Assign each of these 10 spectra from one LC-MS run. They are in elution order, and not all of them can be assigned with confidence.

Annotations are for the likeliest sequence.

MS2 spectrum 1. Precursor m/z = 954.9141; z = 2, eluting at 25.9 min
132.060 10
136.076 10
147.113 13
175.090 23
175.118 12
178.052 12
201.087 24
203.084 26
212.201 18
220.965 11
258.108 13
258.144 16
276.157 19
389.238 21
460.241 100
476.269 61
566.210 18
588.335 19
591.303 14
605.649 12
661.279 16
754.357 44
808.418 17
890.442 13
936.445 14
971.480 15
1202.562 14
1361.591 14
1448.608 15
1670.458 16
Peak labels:
136.076,Y immonium
147.113,y1
175.090,a2
201.087,int AE
203.084,b2
258.108,int EQ
258.144,y2-H2O
276.157,y2
460.241,y4
588.335,y5
808.418,y7
971.480,y8
1361.591,y11
Best candidate: MAEQSC(cam)ETYGYKPSEK with an M+1 precursor (very high)
Order taken from the database: M1-A2, E3-S5, C6-T8, G10-Y11, P13-S14

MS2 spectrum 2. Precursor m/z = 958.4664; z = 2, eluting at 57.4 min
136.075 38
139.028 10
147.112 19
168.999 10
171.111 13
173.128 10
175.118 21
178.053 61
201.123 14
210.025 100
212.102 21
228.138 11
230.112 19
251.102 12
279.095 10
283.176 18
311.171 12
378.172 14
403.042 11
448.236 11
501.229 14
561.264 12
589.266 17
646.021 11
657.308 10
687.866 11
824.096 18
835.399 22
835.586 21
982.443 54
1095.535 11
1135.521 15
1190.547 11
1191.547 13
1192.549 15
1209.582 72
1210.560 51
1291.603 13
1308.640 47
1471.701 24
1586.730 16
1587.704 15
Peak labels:
136.075,Y immonium
147.112,y1
201.123,y2-NH3
212.102,b3-H2O
230.112,b3
251.102,int DY-CO
279.095,int DY
311.171,b4-H2O
448.236,y4
561.264,y5-H2O
589.266,b6-H2O
982.443,y9
1095.535,y10
1191.547,y11-H2O
1192.549,y11-NH3
1209.582,y11
1291.603,y12-NH3
1308.640,y12
1471.701,y13
1586.730,y14
Best candidate: AGTVDYVNLNTSTMETAK with an M+1 precursor (very high)
Order taken from the database: A1-T3, N10-M14, E15-A17

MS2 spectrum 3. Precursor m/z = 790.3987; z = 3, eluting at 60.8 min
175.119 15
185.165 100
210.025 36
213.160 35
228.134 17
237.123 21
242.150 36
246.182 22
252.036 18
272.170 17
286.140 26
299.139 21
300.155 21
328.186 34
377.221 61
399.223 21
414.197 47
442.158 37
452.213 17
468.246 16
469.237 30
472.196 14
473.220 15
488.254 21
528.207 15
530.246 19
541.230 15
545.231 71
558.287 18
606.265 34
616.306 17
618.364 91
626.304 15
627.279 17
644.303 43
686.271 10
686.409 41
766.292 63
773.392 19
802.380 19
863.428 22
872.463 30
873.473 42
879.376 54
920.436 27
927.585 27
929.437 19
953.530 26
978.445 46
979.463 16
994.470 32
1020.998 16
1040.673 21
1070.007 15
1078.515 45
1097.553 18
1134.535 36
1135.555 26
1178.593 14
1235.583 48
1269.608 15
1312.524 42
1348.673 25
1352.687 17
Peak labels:
175.119,y1
185.165,a2
213.160,b2
272.170,y2
300.155,int IDA
328.186,b3
399.223,b4
558.287,b10-H2O++
606.265,y5
766.292,y6
879.376,y7
920.436,y16-NH3++
978.445,y8
1020.998,y18++
1070.007,y19-NH3++
1078.515,y19++
1134.535,y10
1235.583,y11
1348.673,y12
Best candidate: VIDAIQNEHLTGVVIC(cam)SC(cam)SPR with an M+1 precursor (very high)
Order taken from the database: V1-I2, I5-H9, G12-V13, S17-S19

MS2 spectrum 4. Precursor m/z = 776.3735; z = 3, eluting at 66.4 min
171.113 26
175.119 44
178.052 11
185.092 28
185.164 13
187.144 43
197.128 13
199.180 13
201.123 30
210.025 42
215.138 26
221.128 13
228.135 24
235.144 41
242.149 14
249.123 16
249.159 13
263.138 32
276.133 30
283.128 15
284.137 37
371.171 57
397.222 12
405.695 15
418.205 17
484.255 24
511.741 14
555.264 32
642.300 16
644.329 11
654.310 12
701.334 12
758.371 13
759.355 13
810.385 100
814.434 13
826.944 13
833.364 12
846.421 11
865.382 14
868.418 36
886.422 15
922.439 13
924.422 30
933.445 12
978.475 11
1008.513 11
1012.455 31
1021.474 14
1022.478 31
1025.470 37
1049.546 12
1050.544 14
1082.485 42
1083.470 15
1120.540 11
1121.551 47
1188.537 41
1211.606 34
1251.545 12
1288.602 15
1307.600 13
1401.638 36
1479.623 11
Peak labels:
175.119,y1
185.092,b2
228.135,int LGG
242.149,int LAG
371.171,b3
397.222,int PWL
405.695,y8++
418.205,y4
484.255,b4
555.264,y5
642.300,y6
701.334,y14++
810.385,y8
886.422,y18++
924.422,y9
978.475,y20++
1025.470,y10
1188.537,y11
1401.638,y14
Best candidate: SPWLAGAELGGVYTNPASHGEGR with an M+1 precursor (high)
Order taken from the database: S1-P2, G6-L9, G10-V12, P16-A17, G20-G22

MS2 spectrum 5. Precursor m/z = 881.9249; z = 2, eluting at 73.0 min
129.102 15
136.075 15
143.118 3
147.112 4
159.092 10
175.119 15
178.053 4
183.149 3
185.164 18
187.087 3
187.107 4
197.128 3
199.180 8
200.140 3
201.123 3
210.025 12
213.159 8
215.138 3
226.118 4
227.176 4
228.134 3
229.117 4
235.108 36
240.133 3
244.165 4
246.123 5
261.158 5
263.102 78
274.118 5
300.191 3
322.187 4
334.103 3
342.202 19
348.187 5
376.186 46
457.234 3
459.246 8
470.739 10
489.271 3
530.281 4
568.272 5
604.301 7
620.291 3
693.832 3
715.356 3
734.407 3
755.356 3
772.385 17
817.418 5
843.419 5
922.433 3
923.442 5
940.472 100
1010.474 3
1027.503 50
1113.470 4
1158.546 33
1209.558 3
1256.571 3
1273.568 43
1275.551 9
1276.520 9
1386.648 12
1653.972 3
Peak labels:
175.119,y1
199.180,int LL-CO
201.123,int LD-CO
226.118,int PAG
227.176,int LL
229.117,int LD
235.108,a2
261.158,int FL
263.102,b2
322.187,y2
342.202,int LLD
348.187,a3
376.186,b3
459.246,y3
470.739,y9++
489.271,b4
530.281,y4
604.301,b5
693.832,y13++
715.356,y6
755.356,y7-NH3
772.385,y7
843.419,y8
923.442,y9-NH3
940.472,y9
1010.474,y10-NH3
1027.503,y10
1158.546,y11
1273.568,y12
1386.648,y13
Best candidate: DFLLDMSPAGGQAHFR with an M+1 precursor (very high)
Order taken from the database: D1-F2, G11-Q12

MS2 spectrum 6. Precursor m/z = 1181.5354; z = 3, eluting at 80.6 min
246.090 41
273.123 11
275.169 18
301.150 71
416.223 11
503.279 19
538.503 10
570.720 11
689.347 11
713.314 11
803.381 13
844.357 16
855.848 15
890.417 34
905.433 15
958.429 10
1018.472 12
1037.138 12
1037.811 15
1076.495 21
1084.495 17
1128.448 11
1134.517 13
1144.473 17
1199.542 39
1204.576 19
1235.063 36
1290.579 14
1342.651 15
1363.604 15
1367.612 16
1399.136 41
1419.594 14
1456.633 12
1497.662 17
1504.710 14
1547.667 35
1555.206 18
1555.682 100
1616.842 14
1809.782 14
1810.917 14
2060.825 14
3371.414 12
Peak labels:
246.090,int MN
275.169,y3
301.150,y6-NH3++
503.279,y5
689.347,y7
803.381,y8
890.417,y9
905.433,y16++
1018.472,y18-NH3++
1076.495,y10
1084.495,y19++
1144.473,b11
1199.542,y21++
1235.063,y22++
1290.579,y23-NH3++
1363.604,y24++
1399.136,y25++
1456.633,y26++
1497.662,y13
1555.682,y28++
Best candidate: SVMNPTDAEQAMVDQDALKEYQ(deam)WSNADVEGAK with an M+1 precursor (low) / SVMNPTDAEQAMVDQ(deam)DALKEYQWSNADVEGAK with an M+1 precursor (very low)

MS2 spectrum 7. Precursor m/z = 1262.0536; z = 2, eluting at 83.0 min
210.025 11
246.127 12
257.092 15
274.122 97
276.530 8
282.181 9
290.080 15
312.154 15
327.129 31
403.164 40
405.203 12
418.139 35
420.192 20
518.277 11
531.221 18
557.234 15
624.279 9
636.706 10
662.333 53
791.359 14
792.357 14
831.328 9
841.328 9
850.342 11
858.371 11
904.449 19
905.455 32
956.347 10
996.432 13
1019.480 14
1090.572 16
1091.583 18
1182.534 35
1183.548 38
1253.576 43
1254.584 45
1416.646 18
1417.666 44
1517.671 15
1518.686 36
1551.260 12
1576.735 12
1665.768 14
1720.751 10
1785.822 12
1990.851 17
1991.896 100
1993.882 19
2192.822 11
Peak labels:
246.127,a2
274.122,b2
290.080,int C(cam)E
403.164,b3
405.203,y3
418.139,int C(cam)EQ
518.277,y4
531.221,b4
662.333,y6
791.359,y7
792.357,y7 M+1
904.449,y8
905.455,y8 M+1
996.432,y17++
1019.480,y9
1182.534,y10
1253.576,y11
1254.584,y11 M+1
1416.646,y12
1517.671,y13
1518.686,y13 M+1
1991.896,y17
Best candidate: LC(cam)EQPN(deam)DFTYAYDLEGSIEEK with an M+1 precursor (moderate) / LC(cam)EQPNDFTYAYDLEGSIEEK with an M+2 precursor (very low)
Either deamidation, or the instrument picked a heavier isotope.

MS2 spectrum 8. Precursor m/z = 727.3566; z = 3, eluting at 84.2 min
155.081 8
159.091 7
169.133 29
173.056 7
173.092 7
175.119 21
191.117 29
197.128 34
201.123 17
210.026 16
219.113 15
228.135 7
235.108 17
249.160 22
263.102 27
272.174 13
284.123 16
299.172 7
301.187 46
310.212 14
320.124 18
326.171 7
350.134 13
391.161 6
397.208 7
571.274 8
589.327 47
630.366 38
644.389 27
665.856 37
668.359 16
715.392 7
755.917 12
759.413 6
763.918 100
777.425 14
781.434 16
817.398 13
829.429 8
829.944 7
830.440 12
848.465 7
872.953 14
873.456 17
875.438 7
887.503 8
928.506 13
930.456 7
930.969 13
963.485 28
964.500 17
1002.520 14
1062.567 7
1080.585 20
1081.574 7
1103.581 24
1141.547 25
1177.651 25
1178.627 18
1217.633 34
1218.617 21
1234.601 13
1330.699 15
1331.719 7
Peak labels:
159.091,W immonium
173.056,b2
175.119,y1
310.212,int PVL
320.124,b3
350.134,int FDS
644.389,y5
665.856,y11++
715.392,y12++
759.413,y6
763.918,y13++
829.429,y14++
872.953,y15++
873.456,y15++ M+1
887.503,y7
930.456,y16++
1002.520,y8
1103.581,y9
1217.633,y10
1330.699,y11
Best candidate: GDFDSMPVLNTDKDGIWLR with an M+1 precursor (very high)
Order taken from the database: G1-D2, G15-L18

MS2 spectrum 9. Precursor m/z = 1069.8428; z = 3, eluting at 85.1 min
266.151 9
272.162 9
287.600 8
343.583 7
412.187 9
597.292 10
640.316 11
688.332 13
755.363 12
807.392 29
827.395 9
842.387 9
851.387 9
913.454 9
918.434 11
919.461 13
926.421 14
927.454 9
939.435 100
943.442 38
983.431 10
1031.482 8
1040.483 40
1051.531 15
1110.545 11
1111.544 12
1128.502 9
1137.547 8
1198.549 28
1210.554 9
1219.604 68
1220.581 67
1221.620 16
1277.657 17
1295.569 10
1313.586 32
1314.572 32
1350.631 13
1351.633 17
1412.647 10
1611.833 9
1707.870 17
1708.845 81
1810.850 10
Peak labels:
597.292,y5
755.363,y7
842.387,y8
926.421,b9-NH3
939.435,y9
943.442,b9
1040.483,b10
1198.549,y12
1295.569,y13-H2O
1313.586,y13
1412.647,y14
Best candidate: VTSQEGNNLPVSAFADYVDGTTPSGTSAYEK with an M+2 precursor (high)
Order taken from the database: V1-L9, V11-Y17, G20-T22, G25-T26, S27-K31

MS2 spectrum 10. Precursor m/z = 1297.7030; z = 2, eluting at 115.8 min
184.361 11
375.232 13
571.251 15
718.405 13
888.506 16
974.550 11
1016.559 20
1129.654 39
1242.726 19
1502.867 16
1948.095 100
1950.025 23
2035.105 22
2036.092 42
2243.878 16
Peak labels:
375.232,y3
718.405,y6
888.506,y8
974.550,y17++
1016.559,y9
1129.654,y10
1242.726,y11
1502.867,y13
1948.095,y17
2035.105,y18
2036.092,y18 M+1
Best candidate: DTGATLSPFNSFLLLQGLETLSLR with an M+1 precursor (high)
Order taken from the database: D1-L6, P8-S11, F12-L13, G17-L18, E19-L21, S22-R24

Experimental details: Enzymatic digestion was performed using trypsin. Acquisition instrument: Q Exactive HF.